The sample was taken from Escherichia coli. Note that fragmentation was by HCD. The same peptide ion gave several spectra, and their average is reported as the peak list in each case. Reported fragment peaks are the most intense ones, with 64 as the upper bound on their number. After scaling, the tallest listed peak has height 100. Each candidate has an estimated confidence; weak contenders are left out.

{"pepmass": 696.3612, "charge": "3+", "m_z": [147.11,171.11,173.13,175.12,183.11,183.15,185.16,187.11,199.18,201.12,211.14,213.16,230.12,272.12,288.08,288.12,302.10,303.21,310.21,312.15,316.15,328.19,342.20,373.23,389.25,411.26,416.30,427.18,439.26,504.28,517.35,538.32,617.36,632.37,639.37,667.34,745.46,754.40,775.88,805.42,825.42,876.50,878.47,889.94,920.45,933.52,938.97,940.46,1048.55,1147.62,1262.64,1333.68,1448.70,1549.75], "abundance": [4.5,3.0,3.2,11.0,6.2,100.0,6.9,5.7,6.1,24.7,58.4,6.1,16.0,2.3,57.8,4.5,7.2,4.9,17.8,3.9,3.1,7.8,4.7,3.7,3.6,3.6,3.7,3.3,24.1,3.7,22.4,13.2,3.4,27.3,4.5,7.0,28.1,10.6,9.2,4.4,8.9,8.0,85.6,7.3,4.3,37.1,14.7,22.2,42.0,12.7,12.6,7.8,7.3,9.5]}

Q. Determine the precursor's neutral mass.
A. Taking the proton mass 1.00728 off the m/z and then multiplying by 3 gives 2086.062 Da.

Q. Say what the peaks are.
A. 147.11 y1 +K; 303.21 y2 +R; 416.30 y3 +L; 517.35 y4 +T; 632.37 y5 +D; 745.46 y6 +L; 373.23 y6^2; 876.50 y7 +M; 933.52 y8 +G; 1048.55 y9 +D; 1147.62 y10 +V; 1262.64 y11 +D; 1333.68 y12 +A; 667.34 y12^2; 1448.70 y13 +D; 1549.75 y14 +T; 938.97 y17^2 +VEV; 211.14 b2 +PI; 310.21 b3 +V; 439.26 b4 +E; 538.32 b5 +V; 639.37 b6 +T; 754.40 b7 +D; 940.46 b9 +AD; 183.15 a2; 411.26 a4; 173.13 internal VT-28; 183.11 internal VT-18; 185.16 internal IV-28; 201.12 internal VT; 213.16 internal IV; 272.12 internal VDG; 288.12 internal TDA; 302.10 internal DAD; 316.15 internal VTD; 328.19 internal VEV; 342.20 internal IVE

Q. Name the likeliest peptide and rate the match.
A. PIVEVTDADVDGMLDTLRK (high)

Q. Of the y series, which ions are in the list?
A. y1, y2, y3, y4, y5, y6, y7, y8, y9, y10, y11, y12, y13, y14 and y17.

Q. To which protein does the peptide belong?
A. Trigger factor (tig, P0A850), residues 128 to 146.

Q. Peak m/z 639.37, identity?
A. m/z 639.37, ion b6, the first 6 residues (PIVEVT), charge 1+.

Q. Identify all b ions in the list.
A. b2, b3, b4, b5, b6, b7 and b9.